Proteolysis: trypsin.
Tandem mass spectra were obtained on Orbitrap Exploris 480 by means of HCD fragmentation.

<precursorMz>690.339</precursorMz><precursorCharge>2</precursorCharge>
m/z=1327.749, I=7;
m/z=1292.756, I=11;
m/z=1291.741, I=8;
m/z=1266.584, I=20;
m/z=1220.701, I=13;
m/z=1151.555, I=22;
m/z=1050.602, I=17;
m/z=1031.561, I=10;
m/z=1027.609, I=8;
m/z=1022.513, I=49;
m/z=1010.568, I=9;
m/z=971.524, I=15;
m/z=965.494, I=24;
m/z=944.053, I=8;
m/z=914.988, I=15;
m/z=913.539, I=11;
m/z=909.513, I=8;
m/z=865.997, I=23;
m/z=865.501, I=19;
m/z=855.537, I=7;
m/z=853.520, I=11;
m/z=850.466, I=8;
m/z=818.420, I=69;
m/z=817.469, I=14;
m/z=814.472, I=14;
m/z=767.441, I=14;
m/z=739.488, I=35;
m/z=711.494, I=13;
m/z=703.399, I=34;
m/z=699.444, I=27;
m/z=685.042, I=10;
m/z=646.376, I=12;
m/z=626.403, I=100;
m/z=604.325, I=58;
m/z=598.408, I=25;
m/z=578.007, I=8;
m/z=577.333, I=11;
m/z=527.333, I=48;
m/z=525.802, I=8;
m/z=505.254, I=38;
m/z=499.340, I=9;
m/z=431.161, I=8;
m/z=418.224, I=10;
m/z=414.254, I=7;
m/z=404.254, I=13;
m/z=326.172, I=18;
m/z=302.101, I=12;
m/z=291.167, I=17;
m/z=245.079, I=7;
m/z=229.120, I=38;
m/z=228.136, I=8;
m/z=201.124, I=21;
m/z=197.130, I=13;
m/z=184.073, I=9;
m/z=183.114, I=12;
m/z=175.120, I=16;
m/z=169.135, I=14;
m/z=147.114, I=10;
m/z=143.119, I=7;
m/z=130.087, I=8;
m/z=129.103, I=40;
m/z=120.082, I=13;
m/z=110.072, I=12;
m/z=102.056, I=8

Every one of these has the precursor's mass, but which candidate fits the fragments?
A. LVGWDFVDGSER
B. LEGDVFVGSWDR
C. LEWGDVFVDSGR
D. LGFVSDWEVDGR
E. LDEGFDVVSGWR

LDEGFDVVSGWR, candidate E. Matched b and y ions per candidate: 2 for A, 3 for B, 2 for C, 2 for D and 11 for E.

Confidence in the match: 0.99
Peak annotations: y1 (175.120) | y3 (418.224) | y4 (505.254) | y5 (604.325) | y6 (703.399) | y7 (818.420) | y8 (965.494) | y9 (1022.513) | y10 (1151.555) | y11 (1266.584) | b2 (229.120) | a2 (201.124) | internal DEG (302.101) | imm E (102.056) | imm F (120.082)
Probably mixed in: RVTGIVINSSPVEIAGLHVDPVVLGSK, 4+, precursor 689.90. Ions: y1 (147.114) | y3 (291.167) | y4 (404.254) | b5 (527.333) | b6 (626.403) | y7 (699.444) | b7 (739.488) | y8 (814.472) | y9 (913.539) | y10 (1050.602) | y12 (1220.701) | y13 (1291.741)